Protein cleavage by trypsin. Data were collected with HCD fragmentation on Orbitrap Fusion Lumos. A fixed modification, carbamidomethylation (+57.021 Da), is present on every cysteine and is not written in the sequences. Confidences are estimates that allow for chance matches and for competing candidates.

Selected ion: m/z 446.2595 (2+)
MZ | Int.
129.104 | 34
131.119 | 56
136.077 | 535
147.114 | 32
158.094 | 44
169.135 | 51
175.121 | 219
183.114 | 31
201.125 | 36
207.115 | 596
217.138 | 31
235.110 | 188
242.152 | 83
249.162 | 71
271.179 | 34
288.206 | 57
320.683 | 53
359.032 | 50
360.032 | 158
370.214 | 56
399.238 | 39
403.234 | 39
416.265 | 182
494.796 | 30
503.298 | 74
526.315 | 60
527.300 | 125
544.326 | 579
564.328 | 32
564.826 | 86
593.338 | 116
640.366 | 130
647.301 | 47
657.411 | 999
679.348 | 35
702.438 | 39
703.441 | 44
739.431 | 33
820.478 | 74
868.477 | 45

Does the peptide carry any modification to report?
None to report.

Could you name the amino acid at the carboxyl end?
R (arginine).

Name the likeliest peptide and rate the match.
AYLQQLR
Probability correct: 99%
Other contenders: none found

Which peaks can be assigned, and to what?
657.411 is y(5), 207.115 is a(2), 544.326 is y(4), 136.077 is Imm-Y, 175.121 is y(1), 235.110 is b(2), 416.265 is y(3), 527.300 is y(4)-NH3, 242.152 is internal LQ, 820.478 is y(6), 526.315 is y(4)-H2O, 288.206 is y(2), 370.214 is internal LQQ, 158.094 is y(1)-NH3, 399.238 is y(3)-NH3, 271.179 is y(2)-NH3

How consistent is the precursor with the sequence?
Error +7.9 ppm vs. calculated m/z 446.2560.